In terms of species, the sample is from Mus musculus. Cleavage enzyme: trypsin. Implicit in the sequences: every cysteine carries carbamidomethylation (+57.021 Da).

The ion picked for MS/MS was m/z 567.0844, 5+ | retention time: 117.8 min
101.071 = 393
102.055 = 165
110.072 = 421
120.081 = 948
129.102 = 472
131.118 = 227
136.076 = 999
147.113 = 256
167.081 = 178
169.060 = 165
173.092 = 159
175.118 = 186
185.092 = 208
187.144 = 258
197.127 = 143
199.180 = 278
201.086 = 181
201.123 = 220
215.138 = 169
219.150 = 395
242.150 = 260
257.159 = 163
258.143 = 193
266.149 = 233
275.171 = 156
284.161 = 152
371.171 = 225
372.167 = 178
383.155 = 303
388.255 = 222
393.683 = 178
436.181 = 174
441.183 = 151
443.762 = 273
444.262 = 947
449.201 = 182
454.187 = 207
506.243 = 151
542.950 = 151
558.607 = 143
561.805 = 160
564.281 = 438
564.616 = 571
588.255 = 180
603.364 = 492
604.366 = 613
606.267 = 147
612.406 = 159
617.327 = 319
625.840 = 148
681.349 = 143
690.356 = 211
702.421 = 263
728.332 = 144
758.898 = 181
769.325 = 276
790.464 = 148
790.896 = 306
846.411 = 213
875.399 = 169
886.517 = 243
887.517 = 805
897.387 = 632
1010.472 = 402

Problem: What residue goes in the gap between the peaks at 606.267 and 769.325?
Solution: Peak-to-peak difference 163.058; matches tyrosine (Y), residue mass 163.063.

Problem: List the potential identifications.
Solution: {"SFHSFYQLLQGGSEQM(+15.99)LHSLHLQK": "99%"}

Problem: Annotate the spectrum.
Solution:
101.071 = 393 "imm. Q"
102.055 = 165 "imm. E"
110.072 = 421 "imm. H"
120.081 = 948 "imm. F"
129.102 = 472 "y1-H2O"
131.118 = 227 "unknown"
136.076 = 999 "imm. Y"
147.113 = 256 "y1"
167.081 = 178 "unknown"
169.060 = 165 "unknown"
173.092 = 159 "unknown"
175.118 = 186 "unknown"
185.092 = 208 "unknown"
187.144 = 258 "unknown"
197.127 = 143 "unknown"
199.180 = 278 "unknown"
201.086 = 181 "unknown"
201.123 = 220 "unknown"
215.138 = 169 "unknown"
219.150 = 395 "unknown"
242.150 = 260 "unknown"
257.159 = 163 "y2-H2O"
258.143 = 193 "y2-NH3"
266.149 = 233 "unknown"
275.171 = 156 "y2"
284.161 = 152 "unknown"
371.171 = 225 "unknown"
372.167 = 178 "b3"
383.155 = 303 "unknown"
388.255 = 222 "y3"
393.683 = 178 "unknown"
436.181 = 174 "unknown"
441.183 = 151 "b4-H2O"
443.762 = 273 "unknown"
444.262 = 947 "unknown"
449.201 = 182 "b7++"
454.187 = 207 "unknown"
506.243 = 151 "unknown"
542.950 = 151 "unknown"
558.607 = 143 "unknown"
561.805 = 160 "y9++"
564.281 = 438 "unknown"
564.616 = 571 "unknown"
588.255 = 180 "b5-H2O"
603.364 = 492 "unknown"
604.366 = 613 "unknown"
606.267 = 147 "b5"
612.406 = 159 "unknown"
617.327 = 319 "y10-NH3++"
625.840 = 148 "y10++"
681.349 = 143 "y11-H2O++"
690.356 = 211 "y11++"
702.421 = 263 "unknown"
728.332 = 144 "unknown"
758.898 = 181 "y14-CH4SO++"
769.325 = 276 "b6"
790.464 = 148 "unknown"
790.896 = 306 "y14++"
846.411 = 213 "unknown"
875.399 = 169 "unknown"
886.517 = 243 "unknown"
887.517 = 805 "unknown"
897.387 = 632 "b7"
1010.472 = 402 "b8"